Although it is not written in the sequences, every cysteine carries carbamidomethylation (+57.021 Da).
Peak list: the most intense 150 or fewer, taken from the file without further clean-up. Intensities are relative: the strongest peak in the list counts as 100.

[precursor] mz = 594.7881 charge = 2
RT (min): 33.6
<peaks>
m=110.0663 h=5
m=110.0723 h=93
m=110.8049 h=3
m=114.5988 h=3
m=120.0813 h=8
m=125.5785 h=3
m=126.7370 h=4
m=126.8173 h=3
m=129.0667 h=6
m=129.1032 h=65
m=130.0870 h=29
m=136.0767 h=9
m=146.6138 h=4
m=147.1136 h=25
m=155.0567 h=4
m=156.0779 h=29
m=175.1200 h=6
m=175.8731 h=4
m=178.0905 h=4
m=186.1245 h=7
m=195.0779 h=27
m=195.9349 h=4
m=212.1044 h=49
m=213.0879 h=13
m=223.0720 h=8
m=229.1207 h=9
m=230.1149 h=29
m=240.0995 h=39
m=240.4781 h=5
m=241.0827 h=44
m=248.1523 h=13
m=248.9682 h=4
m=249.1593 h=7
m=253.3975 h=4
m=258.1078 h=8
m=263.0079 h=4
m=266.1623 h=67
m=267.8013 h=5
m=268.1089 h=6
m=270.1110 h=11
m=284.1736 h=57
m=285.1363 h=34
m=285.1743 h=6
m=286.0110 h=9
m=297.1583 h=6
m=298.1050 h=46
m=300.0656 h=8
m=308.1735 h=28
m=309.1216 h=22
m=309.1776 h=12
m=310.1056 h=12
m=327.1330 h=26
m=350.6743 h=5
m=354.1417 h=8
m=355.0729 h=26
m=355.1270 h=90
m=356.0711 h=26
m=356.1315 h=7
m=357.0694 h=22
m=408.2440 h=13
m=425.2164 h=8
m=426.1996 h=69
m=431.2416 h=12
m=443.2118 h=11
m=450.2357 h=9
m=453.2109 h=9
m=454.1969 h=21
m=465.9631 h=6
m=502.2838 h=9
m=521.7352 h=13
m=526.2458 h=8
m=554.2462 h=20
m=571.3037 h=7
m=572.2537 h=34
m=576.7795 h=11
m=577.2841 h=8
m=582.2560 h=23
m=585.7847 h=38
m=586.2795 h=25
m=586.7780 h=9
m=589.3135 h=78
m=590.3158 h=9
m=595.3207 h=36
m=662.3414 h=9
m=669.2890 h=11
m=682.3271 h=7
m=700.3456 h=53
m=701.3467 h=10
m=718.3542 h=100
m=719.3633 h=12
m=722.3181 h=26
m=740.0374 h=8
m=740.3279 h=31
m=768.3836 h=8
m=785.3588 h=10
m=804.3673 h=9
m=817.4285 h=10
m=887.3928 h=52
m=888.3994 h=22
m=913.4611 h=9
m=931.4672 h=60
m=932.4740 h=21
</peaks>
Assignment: QEGGVESAFHK (confidence 0.99)
PTMs: none
Elemental formula: C51H77N15O18
Explained intensity: 62%
Bonds covered: 8 of 10
Neutral mass: 1187.562 Da
Assigned peaks:
718.3542 → y6
110.0723 → imm. H
355.1270 → b4-NH3
589.3135 → y5
266.1623 → y2-H2O
129.1032 → y1-H2O
931.4672 → y9
284.1736 → y2
700.3456 → y6-H2O
887.3928 → b9-H2O
298.1050 → b3-NH3
241.0827 → b2-NH3
240.0995 → b2-H2O
585.7847 → parent-H2O++
285.1363 → int. FH
740.3279 → b8-H2O
130.0870 → y1-NH3
230.1149 → a2
147.1136 → y1
582.2560 → b6-H2O
888.3994 → b9-H2O isotope
932.4740 → y9 isotope
454.1969 → b5-NH3
521.7352 → b10++
431.2416 → y3
719.3633 → y6 isotope
669.2890 → b7-H2O
701.3467 → y6-H2O isotope
817.4285 → y7
913.4611 → y9-H2O
229.1207 → int. VE
502.2838 → y4
453.2109 → b5-H2O
590.3158 → y5 isotope
258.1078 → b2
120.0813 → imm. F
354.1417 → b4-H2O
356.1315 → b4-NH3 isotope
571.3037 → y5-H2O
285.1743 → y2 isotope
350.6743 → y6-H2O++

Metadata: Species sampled: Homo sapiens. Fragmentation method: HCD.